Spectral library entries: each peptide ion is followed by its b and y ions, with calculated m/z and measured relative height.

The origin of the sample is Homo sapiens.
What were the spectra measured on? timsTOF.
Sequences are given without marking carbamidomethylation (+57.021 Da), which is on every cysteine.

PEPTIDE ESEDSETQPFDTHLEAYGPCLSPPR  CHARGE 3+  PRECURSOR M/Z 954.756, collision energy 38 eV
369.224	100	y3+
456.257	65	y4+
461.151	64	b4+
548.183	58	b5+
677.226	23	b6+
778.274	57	b7+
826.424	24	y7+
883.445	55	y8+
906.332	74	b8+
978.967	72	y17++
1046.509	93	y9+
1093.520	86	y19++
1204.005	63	b21++
1259.071	46	y22++
1323.593	34	y23++

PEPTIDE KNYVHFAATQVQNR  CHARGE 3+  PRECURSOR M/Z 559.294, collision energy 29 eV
321.672	79	b5++
395.206	52	b6++
417.220	42	y3+
430.724	45	b7++
505.277	62	b4+
516.289	53	y4+
516.767	38	b9++
580.796	44	b10++
586.302	64	y10++
642.336	41	b5+
644.347	40	y5+
717.368	10	y12++
745.395	44	y6+
774.389	71	y13++
789.404	15	b6+
816.432	100	y7+
887.469	50	y8+
931.478	30	b8+
1032.526	35	b9+
1034.538	26	y9+
1160.585	4	b10+

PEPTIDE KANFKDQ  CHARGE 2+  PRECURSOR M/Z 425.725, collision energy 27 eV
262.103	54	y2+
314.182	50	b3+
390.198	76	y3+
461.251	44	b4+
537.267	77	y4+
589.346	43	b5+
651.310	100	y5+
704.373	74	b6+
722.347	56	y6+

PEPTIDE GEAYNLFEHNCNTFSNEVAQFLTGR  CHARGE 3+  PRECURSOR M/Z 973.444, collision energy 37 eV
446.272	31	y4+
593.341	66	y5+
648.299	73	b6+
684.849	51	y12++
721.399	66	y6+
775.820	100	b13++
792.436	27	y7+
891.505	30	y8+
892.870	26	b15++
1014.413	84	b17++
1020.547	57	y9+
1099.466	47	b19++
1134.590	35	y10+
1163.495	59	b20++
1221.622	62	y11+

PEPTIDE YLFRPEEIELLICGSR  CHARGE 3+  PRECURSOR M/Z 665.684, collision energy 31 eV
353.189	100	y6++
479.203	81	y4+
524.777	64	b8++
589.298	75	b9++
592.287	47	y5+
705.371	46	y6+
818.455	46	y7+
859.948	67	y14++
935.462	33	b7+
947.498	49	y8+
1048.546	50	b8+
1177.589	50	b9+
1290.673	8	b10+

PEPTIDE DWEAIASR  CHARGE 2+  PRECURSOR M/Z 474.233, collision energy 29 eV
333.188	24	y3+
431.156	36	b3+
446.272	33	y4+
517.309	66	y5+
646.352	100	y6+

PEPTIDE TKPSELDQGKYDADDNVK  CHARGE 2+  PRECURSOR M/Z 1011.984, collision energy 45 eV
661.315	42	y6+
776.342	100	y7+
939.405	68	y8+
956.468	80	b9+
1084.563	84	b10+

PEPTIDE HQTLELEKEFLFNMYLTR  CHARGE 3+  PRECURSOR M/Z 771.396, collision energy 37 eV
367.172	50	b3+
554.785	75	b9++
602.813	73	y9++
609.299	100	b5+
628.320	83	b10++
722.383	24	b6+
731.382	51	y11++
797.397	80	y6+
851.426	68	b7+
852.445	39	y13++
880.937	44	b14++
916.966	50	y14++
944.466	68	y7+
973.508	60	y15++
1057.550	56	y8+
1108.563	40	b9+

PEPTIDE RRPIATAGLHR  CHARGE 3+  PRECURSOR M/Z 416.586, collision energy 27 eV
277.164	77	y5++
312.178	46	y2+
348.219	70	b6++
383.738	33	b7++
410.262	26	b3+
412.248	99	b8++
425.262	65	y3+
468.791	77	b9++
482.283	89	y4+
546.325	100	y10++
553.320	43	y5+
594.383	47	b5+
654.368	85	y6+
725.405	26	y7+
823.490	41	b8+
935.542	75	y9+
936.574	64	b9+

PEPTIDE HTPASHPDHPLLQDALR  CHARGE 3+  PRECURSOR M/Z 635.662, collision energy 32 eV
239.114	39	b2+
316.151	100	b6++
463.277	49	y8++
474.267	62	y4+
490.720	43	b9++
494.236	59	b5+
531.806	38	y9++
539.247	32	b10++
589.320	46	y10++
595.789	50	b11++
602.326	38	y5+
631.295	41	b6+
637.846	63	y11++
706.376	96	y12++
715.410	43	y6+
728.347	23	b7+
785.410	55	y14++
828.494	59	y7+
833.937	59	y15++
843.374	26	b8+
884.460	87	y16++
925.547	80	y8+
1062.605	33	y9+
1077.486	35	b10+
1274.685	31	y11+

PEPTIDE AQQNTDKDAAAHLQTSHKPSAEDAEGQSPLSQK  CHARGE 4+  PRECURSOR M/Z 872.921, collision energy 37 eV
328.162	99	b3+
572.340	66	y5+
659.372	59	y6+
682.831	56	b13++
836.413	70	y16++
844.452	100	y8+
904.942	69	y17++
973.477	78	b18++
1044.532	54	y10+
1063.011	97	y20++

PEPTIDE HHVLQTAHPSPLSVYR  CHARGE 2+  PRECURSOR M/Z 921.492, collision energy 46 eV
374.194	61	b3+
487.278	26	b4+
615.336	49	b5+
734.420	100	y6+
787.421	56	b7+
821.452	57	y7+
918.504	51	y8+
924.480	61	b8+
1055.563	39	y9+
1126.600	75	y10+
1468.791	52	y13+

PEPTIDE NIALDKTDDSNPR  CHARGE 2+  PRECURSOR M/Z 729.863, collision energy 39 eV
228.134	66	b2+
299.171	94	b3+
473.247	72	y4+
527.282	54	b5+
588.274	88	y5+
703.301	74	y6+
756.425	46	b7+
804.348	55	y7+
871.452	33	b8+
932.443	100	y8+
986.479	31	b9+
1047.470	58	y9+
1160.554	73	y10+
1187.554	20	b11+
1231.591	32	y11+